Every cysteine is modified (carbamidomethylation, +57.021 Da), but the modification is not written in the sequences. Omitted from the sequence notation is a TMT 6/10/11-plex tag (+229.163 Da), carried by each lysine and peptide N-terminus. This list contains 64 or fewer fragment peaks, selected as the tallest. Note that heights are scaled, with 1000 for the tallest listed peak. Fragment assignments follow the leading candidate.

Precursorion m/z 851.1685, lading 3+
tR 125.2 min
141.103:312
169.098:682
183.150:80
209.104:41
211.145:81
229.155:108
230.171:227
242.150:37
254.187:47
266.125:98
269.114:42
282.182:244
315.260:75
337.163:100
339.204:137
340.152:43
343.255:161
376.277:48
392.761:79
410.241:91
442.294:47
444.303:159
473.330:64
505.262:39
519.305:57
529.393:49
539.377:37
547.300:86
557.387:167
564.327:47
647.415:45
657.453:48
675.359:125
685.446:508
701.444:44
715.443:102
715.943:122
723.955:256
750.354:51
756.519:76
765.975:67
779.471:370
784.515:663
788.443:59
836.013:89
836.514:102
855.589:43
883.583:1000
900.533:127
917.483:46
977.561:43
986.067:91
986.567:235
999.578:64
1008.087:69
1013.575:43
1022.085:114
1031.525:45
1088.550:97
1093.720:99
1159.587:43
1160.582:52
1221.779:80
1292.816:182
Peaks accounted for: 883.583 -> b6 | 169.098 -> int. PA | 784.515 -> b5 | 685.446 -> b4 | 779.471 -> b12(2+) | 141.103 -> int. PA-28 | 282.182 -> y3-18 | 230.171 -> tag ion | 1292.816 -> b10 | 557.387 -> b3 | 343.255 -> b1 | 444.303 -> b2 | 339.204 -> int. PIQ | 900.533 -> b14(2+) | 675.359 -> int. PIQAHQ | 715.943 -> b11(2+) isotope | 229.155 -> y2 | 715.443 -> b11(2+) | 836.514 -> b13(2+) isotope | 337.163 -> int. QAH | 1093.720 -> b8 | 266.125 -> int. HQ | 986.067 -> b16(2+) | 410.241 -> int. PIQA | 836.013 -> b13(2+) | 547.300 -> int. PIQAH | 211.145 -> y2-18 | 1221.779 -> b9 | 756.519 -> a5 | 315.260 -> a1 | 529.393 -> a3 | 657.453 -> a4 | 855.589 -> a6 | 977.561 -> b16-17(2+) | 209.104 -> int. AH | 539.377 -> b3-18 | 242.150 -> int. IQ
Likeliest peptide: LTIQVVPIQAHQIENGALPALP, 99%
Theoretical neutral mass: 2550.4736 Da
Share of listed intensity explained: 78%
Backbone bonds with an ion: 15 of 21
Organism: Mus musculus
Precursor neutral mass: 2550.484 Da

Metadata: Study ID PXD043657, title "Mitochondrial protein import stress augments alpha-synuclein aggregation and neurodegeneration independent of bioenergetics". Sample source (organism): Mus musculus. Recorded for this sample: material: spinal cord, Triton X-100 insoluble fraction; extract: 0.5% Triton X-100 insoluble fraction. Proteolysis was carried out with trypsin. The spectra were recorded on Orbitrap Fusion Lumos.